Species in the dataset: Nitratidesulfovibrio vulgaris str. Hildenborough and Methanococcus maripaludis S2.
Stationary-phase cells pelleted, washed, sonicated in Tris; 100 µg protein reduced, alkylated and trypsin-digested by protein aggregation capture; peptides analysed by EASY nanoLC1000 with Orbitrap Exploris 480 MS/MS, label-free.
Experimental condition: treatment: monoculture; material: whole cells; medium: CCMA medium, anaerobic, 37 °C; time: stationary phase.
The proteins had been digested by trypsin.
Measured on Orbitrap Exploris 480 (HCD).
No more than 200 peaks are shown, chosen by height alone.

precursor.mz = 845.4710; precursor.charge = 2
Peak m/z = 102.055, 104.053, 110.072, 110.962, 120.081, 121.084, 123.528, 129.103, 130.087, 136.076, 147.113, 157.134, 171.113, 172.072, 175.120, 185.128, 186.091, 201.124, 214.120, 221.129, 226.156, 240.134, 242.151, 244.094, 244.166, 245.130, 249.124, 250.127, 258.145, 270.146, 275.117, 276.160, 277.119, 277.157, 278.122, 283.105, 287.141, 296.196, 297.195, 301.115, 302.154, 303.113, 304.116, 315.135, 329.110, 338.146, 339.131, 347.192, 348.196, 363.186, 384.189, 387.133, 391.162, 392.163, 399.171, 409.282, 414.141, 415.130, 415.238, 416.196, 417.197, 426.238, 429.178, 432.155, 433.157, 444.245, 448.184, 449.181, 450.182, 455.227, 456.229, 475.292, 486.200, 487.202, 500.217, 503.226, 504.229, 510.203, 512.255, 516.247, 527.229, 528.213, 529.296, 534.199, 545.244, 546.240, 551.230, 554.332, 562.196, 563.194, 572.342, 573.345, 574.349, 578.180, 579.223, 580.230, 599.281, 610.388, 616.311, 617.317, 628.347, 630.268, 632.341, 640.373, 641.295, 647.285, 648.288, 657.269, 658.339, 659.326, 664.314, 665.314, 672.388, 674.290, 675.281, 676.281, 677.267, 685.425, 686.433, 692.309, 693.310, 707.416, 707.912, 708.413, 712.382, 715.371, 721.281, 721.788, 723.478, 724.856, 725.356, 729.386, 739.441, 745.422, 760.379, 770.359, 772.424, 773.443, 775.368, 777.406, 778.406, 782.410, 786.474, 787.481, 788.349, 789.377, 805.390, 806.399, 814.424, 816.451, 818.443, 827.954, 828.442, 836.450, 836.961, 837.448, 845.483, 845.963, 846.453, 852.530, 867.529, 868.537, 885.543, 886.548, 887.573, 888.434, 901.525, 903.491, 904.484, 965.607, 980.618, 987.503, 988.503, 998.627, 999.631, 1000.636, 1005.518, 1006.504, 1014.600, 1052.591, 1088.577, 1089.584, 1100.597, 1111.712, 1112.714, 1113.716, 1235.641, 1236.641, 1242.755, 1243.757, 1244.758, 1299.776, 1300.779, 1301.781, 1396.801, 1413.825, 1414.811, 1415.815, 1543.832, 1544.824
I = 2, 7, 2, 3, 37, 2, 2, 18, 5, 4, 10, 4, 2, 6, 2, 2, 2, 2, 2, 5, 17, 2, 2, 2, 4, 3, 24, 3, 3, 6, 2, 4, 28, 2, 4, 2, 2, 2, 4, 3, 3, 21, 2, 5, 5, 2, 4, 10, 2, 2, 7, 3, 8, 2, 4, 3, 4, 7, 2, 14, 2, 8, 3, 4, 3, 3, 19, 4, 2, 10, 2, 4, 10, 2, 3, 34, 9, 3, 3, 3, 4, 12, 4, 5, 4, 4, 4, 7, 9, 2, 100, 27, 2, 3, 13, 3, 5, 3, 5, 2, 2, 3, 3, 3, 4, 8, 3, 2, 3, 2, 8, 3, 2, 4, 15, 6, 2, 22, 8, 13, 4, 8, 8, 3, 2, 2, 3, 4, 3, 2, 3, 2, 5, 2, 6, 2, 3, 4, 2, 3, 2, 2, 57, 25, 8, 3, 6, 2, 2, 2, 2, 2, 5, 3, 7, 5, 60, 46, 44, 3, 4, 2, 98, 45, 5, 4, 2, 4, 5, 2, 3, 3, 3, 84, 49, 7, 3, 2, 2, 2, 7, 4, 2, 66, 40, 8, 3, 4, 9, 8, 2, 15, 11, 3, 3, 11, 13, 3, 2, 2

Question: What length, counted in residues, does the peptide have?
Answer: Residues: 15.

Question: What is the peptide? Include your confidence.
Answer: FENGMLIVTLPKAEK (0.99)

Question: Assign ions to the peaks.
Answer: 102.055 immonium E, 104.053 immonium M, 120.081 immonium F, 121.084 immonium F iso1, 129.103 y1-H2O, 130.087 y1-NH3, 147.113 y1, 172.072 int NG, 201.124 int VT, 226.156 int PK, 244.094 int EN, 245.130 int ML, 249.124 a2, 250.127 a2 iso1, 258.145 y2-H2O, 276.160 y2, 277.119 b2, 278.122 b2 iso1, 283.105 int ENG-H2O, 297.195 int PKA, 301.115 int ENG, 302.154 int GML, 303.113 int NGM, 304.116 int NGM iso1, 347.192 y3, 348.196 y3 iso1, 391.162 b3, 392.163 b3 iso1, 415.238 int GMLI, 416.196 int NGML, 417.197 int NGML iso1, 426.238 int PKAE, 432.155 int ENGM, 448.184 b4, 475.292 y4, 551.230 a5, 554.332 y5-H2O, 562.196 b5-NH3, 572.342 y5, 573.345 y5 iso1, 574.349 y5 iso2, 579.223 b5, 580.230 b5 iso1, 664.314 a6, 665.314 a6 iso1, 675.281 b6-NH3, 676.281 b6-NH3 iso1, 685.425 y6, 686.433 y6 iso1, 692.309 b6, 693.310 b6 iso1, 707.416 y13++, 707.912 y13++ iso1, 708.413 y13++ iso2, 772.424 b14++, 786.474 y7, 787.481 y7 iso1, 805.390 b7, 806.399 b7 iso1, 836.961 parent-NH3++, 867.529 y8-H2O, 868.537 y8-H2O iso1, 885.543 y8, 886.548 y8 iso1, 980.618 y9-H2O, 987.503 b9-H2O, 988.503 b9-H2O iso1, 998.627 y9, 999.631 y9 iso1, 1000.636 y9 iso2, 1005.518 b9, 1111.712 y10, 1112.714 y10 iso1, 1113.716 y10 iso2, 1242.755 y11, 1243.757 y11 iso1, 1244.758 y11 iso2, 1299.776 y12, 1300.779 y12 iso1, 1301.781 y12 iso2, 1396.801 y13-NH3, 1413.825 y13, 1543.832 b14, 1544.824 b14 iso1

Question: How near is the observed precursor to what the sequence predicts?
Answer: That is an error of +6.1 ppm, since the calculated m/z is 845.4658.

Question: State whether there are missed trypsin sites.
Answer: Cleavage was missed after K12, for a total of 1.